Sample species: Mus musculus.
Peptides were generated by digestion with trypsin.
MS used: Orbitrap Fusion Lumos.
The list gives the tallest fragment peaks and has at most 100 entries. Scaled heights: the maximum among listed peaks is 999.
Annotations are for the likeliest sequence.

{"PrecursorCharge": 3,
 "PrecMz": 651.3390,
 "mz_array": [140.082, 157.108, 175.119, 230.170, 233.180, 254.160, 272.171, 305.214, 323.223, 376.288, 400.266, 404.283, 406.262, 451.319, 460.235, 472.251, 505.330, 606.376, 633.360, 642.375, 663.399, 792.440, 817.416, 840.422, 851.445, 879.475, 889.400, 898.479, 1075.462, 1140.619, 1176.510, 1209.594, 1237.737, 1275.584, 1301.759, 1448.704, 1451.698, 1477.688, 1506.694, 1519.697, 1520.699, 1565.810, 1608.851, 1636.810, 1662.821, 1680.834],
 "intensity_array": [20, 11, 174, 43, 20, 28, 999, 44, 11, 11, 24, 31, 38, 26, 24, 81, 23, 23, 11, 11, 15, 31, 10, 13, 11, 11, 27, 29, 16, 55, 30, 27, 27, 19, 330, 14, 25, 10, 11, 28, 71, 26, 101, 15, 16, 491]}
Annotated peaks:
y1 +R 175.119
y2 +P 272.171
b1 +(+304.21)-T 406.262
b2 +V 505.330
b3 +T 606.376
b4 +G 663.399
b5 +E 792.440
b6 +S 879.475
b10 1209.594
b13 +TVR 1565.810
b14 +D 1680.834
y1-H2O 157.108
y2-H2O 254.160
b14-H2O 1662.821
internal DTVR 472.251
intact tag 305.214
Interpretation: (+304.21)-TVTGESGSADTVRDPR
ID confidence: 99%
PTMs: a TMTpro tag on the N-terminus
Chemical formula: C73[13C]7H135N23[15N]2O31
Monoisotopic mass: 1950.9931 Da
Intensity explained: 65%
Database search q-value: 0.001